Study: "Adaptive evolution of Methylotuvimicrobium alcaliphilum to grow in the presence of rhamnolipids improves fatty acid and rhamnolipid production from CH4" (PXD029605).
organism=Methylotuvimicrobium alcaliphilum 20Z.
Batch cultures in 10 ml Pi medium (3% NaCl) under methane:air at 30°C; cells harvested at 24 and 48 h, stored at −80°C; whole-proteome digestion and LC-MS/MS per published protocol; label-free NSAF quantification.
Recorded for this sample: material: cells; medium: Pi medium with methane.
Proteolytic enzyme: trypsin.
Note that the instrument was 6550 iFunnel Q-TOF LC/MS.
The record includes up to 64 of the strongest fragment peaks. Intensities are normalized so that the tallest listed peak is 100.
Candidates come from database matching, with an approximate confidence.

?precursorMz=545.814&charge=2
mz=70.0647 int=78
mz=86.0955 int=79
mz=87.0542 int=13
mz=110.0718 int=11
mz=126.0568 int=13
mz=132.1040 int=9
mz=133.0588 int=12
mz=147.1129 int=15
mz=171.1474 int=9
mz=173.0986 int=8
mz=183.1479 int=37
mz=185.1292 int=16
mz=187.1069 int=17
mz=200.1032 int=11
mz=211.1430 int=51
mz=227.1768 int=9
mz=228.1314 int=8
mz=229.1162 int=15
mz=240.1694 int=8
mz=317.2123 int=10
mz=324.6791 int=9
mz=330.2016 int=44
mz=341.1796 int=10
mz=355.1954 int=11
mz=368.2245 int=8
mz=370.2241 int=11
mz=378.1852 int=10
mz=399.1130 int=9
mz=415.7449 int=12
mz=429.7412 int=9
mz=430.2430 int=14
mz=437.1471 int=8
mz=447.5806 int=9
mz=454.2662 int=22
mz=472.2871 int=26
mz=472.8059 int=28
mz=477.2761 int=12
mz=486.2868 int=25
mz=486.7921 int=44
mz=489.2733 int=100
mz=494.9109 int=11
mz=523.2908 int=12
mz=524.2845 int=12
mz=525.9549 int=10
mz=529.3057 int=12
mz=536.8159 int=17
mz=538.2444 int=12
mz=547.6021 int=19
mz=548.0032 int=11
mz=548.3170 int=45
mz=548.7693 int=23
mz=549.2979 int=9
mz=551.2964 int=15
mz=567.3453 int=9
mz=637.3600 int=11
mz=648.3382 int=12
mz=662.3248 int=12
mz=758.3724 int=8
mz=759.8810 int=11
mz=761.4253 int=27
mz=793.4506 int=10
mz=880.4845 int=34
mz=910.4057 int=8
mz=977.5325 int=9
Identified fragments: P immonium (70.06), L/I immonium (86.10), H immonium (110.07), a2 (183.15), b2 (211.14), y3 (330.20), PSGV internal (341.18), b4 (355.20), b9^2 (429.74), b5 (454.27), b10-H2O^2 (477.28), b10^2 (486.29), y10^2 (489.27), y5 (524.28), precursor-H2O^2 (536.82), b6 (567.35), y6 (637.36), b8 (761.43), y8 (793.45), y9 (880.48), y10 (977.53)
Rank 1: LPSGVIGHPIT (0.99)
Formula: C50H83N13O14 | Bond coverage: 9 of 10 | Source protein: Methanol dehydrogenase, large subunit (mxaF, G4SV13) | Position in protein: 534-544 | Organism: Methylotuvimicrobium alcaliphilum | Measured neutral mass: 1089.613 Da | Residues the ladder does not order: G7-H8